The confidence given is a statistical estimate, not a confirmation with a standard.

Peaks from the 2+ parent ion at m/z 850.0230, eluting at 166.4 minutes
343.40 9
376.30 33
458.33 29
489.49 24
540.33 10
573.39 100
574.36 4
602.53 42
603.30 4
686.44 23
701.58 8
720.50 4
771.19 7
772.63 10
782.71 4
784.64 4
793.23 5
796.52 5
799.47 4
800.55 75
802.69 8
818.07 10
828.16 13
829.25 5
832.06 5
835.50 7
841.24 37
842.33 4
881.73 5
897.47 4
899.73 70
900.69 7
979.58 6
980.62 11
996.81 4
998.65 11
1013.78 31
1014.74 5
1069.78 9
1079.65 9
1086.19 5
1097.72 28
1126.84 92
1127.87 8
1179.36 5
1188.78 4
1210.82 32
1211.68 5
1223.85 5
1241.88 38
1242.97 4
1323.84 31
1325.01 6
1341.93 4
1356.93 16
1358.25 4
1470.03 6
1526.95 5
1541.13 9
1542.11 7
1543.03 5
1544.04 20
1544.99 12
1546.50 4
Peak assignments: 343.40 b1 | 376.30 y1 | 458.33 b2 | 489.49 y2 | 573.39 b3 | 574.36 b3 M+1 | 602.53 y3 | 686.44 b4 | 701.58 y4 | 772.63 a5 | 784.64 y5-H2O | 800.55 b5 | 802.69 y5 | 841.24 prec-H2O++ | 881.73 y6-H2O | 897.47 b6 | 899.73 y6 | 900.69 y6 M+1 | 980.62 b7-H2O | 996.81 y7-NH3 | 998.65 b7 | 1013.78 y7 | 1014.74 y7 M+1 | 1069.78 a8 | 1079.65 b8-H2O | 1097.72 b8 | 1126.84 y8 | 1127.87 y8 M+1 | 1210.82 b9 | 1211.68 b9 M+1 | 1223.85 y9-H2O | 1241.88 y9 | 1242.97 y9 M+1 | 1323.84 b10 | 1325.01 b10 M+1 | 1356.93 y10
Proposed peptide: (tmt)-LDDINPTVLIK(tmt) (confidence 99%)
Modifications: a TMT 6/10/11-plex tag on the N-terminus and a TMT 6/10/11-plex tag on K11
Elemental formula: C72[13C]8H137N15[15N]2O22
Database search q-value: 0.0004
Observed mass: 1698.031 Da

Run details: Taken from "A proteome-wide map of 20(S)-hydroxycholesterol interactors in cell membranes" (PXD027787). In terms of species, the sample is from Mus musculus. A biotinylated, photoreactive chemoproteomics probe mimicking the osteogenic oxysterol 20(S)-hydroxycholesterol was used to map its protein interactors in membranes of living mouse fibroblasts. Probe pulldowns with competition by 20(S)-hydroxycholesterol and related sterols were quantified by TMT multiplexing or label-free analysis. Sample conditions: strain: NIH3T3; material: cell lysate; extract: biotinylated 20(S)-hydroxycholesterol probe pulldown; method: TMT10plex labelling, real-time search. Proteins were subjected to digestion with trypsin. Fragmentation was carried out by CID. Fragment m/z values are accurate only to about 0.5.